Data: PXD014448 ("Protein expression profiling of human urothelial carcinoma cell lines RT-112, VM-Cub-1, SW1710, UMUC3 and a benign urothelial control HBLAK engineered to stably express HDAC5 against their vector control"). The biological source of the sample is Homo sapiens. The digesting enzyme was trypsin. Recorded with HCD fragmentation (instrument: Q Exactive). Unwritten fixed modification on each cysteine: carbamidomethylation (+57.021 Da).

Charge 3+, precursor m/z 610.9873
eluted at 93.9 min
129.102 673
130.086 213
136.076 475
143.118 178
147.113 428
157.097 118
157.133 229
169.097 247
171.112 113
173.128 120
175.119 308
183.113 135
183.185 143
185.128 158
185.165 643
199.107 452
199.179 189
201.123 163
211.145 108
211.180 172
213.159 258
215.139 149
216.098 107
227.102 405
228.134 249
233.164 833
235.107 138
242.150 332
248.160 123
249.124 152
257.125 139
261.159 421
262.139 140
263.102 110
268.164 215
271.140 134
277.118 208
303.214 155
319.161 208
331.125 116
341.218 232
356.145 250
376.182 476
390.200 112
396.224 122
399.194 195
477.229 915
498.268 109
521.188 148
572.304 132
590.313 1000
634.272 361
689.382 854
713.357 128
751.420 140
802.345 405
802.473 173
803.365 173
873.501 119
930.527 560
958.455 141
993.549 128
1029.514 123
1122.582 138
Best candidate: FLEPWLGDGLLLSAGDK
Conf.: highly likely, 90%
Close rivals: none close
Chemical formula: C86H131N19O25; Monoisotopic mass: 1829.9564 Da; Error: -8.9 ppm; Protein's organism: Homo sapiens; Neutral mass: 1829.940 Da; Specificity: one end was not made by the enzyme
Assignments:
129.10,y1-H2O
130.09,y1-NH3
147.11,y1
216.10,internal SAG
233.16,a2
261.16,b2
262.14,y2
319.16,y3
331.13,internal SAGD
390.20,b3
477.23,y5
572.30,y6-H2O
590.31,y6
873.50,y9